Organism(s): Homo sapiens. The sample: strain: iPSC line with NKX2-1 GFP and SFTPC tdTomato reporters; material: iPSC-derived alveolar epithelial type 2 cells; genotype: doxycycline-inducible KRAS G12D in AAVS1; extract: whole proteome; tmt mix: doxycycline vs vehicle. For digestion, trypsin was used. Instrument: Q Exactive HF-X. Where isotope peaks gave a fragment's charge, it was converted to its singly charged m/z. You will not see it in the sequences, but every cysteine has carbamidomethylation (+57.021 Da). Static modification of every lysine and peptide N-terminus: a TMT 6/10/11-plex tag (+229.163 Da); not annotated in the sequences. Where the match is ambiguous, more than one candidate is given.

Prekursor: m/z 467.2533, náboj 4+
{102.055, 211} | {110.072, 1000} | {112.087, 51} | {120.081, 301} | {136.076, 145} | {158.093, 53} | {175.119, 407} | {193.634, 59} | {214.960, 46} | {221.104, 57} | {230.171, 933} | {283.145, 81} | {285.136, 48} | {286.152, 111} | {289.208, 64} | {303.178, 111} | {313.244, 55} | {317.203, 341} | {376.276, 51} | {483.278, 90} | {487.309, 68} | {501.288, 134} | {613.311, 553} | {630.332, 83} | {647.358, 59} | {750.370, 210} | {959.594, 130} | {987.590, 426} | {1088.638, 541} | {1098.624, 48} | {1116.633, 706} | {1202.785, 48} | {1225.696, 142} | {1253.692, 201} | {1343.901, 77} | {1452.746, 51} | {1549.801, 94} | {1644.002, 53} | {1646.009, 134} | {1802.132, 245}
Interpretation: SPSEKEHFYQR, 0.99
Calculated monoisotopic mass: 1864.9837 Da; Bonds covered: 9 of 10; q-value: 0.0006; Source protein: Non-receptor tyrosine-protein kinase TYK2 (TYK2, P29597); Location: 819-829; Organism: Homo sapiens; Order taken from the database: F8-Y9
Peak labels:
E immonium	102.055
H immonium	110.072
R-NH3 immonium	112.087
F immonium	120.081
Y immonium	136.076
y1-NH3	158.093
y1	175.119
cleaved tag	230.171
int(HF)	285.136
y2-NH3	286.152
a1	289.208
y2	303.178
b1	317.203
b3-H2O	483.278
int(EK)	487.309
b3	501.288
y4	613.311
b4	630.332
y5	750.370
a5	959.594
b5	987.590
a6	1088.638
b6-H2O	1098.624
b6	1116.633
a7	1225.696
b7	1253.692
y9	1452.746
y10	1549.801